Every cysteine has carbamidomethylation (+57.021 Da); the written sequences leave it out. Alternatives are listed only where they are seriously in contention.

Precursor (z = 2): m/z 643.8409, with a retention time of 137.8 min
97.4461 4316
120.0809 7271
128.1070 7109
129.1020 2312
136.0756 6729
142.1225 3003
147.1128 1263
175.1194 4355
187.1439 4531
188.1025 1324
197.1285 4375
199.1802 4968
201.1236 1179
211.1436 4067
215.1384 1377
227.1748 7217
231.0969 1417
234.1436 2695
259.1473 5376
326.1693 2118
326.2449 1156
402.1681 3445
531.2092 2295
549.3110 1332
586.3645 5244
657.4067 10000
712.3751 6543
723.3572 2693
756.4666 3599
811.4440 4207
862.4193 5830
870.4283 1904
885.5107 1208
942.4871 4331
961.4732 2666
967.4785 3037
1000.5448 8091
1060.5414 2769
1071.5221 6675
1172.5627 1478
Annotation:
175.1194 y1 +R
586.3645 y6
657.4067 y7 +A
756.4666 y8 +V
885.5107 y9 +E
1000.5448 y10 +D
402.1681 b3 +[+26.0157]-LM[+15.9949]D
531.2092 b4 +E
259.1473 a2
Match: [+26.0157]-LM[+15.9949]DEVAGIVAAR (probable)
Matched intensity: 28%
Backbone bonds with an ion: 6 of 11
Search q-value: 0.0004
Precursor neutral mass: 1285.667 Da
Order not fixed by the main ion series: L1-M2, G7-A11
Probable second peptide in the scan: ITEMVYNIFR (2+, m/z 643.33): b2 215.1384, y4 549.3110, y5 712.3751, y6 811.4440, y7 942.4871, y8 1071.5221

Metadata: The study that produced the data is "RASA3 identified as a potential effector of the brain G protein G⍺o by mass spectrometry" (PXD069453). Source organism: Mus musculus. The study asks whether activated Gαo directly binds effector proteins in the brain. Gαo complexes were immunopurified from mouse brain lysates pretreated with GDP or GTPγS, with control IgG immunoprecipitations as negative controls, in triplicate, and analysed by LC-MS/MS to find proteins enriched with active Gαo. Sample details: material: whole brain lysate immunoprecipitate; treatment: anti-Gαo IP, GTPγS; dose: 100 µM nucleotide; extract: gel plug in-gel tryptic digest. Peptides were generated by digestion with trypsin. Setup: Q Exactive Plus, HCD.